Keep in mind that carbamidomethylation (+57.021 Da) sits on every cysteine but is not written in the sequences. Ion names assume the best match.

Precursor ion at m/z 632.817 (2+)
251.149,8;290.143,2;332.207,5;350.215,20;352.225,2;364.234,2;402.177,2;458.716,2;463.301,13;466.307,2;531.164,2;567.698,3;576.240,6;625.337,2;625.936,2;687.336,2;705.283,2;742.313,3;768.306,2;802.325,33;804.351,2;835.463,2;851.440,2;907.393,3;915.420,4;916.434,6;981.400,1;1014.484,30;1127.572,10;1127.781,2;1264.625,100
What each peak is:
| m/z | ion |
|---|---|
| 290.143 | y2 |
| 576.240 | y5 |
| 705.283 | y6 |
| 802.325 | y7 |
| 915.420 | y8 |
| 1014.484 | y9 |
| 1127.572 | y10 |
| 251.149 | b2 |
| 350.215 | b3 |
| 463.301 | b4 |
| 332.207 | b3-18 |
| 1264.625 | precursor |
Assignment: HIVLPEGNDDR (high, 99%)
Modified residues: none | Chemical formula: C53H85N17O19 | Calculated monoisotopic mass: 1263.6208 Da | Explained intensity: 84% | Backbone bonds with an ion: 7 of 10 | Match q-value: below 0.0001 | Source protein: Phosphate acetyltransferase (SAMN05444388_10446, A0A1M5M4L0) | Residues: 387-397 | Taxon: Flavobacterium johnsoniae | Measured neutral mass: 1263.619 Da

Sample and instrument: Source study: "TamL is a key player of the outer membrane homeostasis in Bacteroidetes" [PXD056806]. Sample source (organism): Flavobacterium johnsoniae. Experimental condition: medium: CYE medium. Peptides were produced with trypsin as the protease. MS used: timsTOF Pro.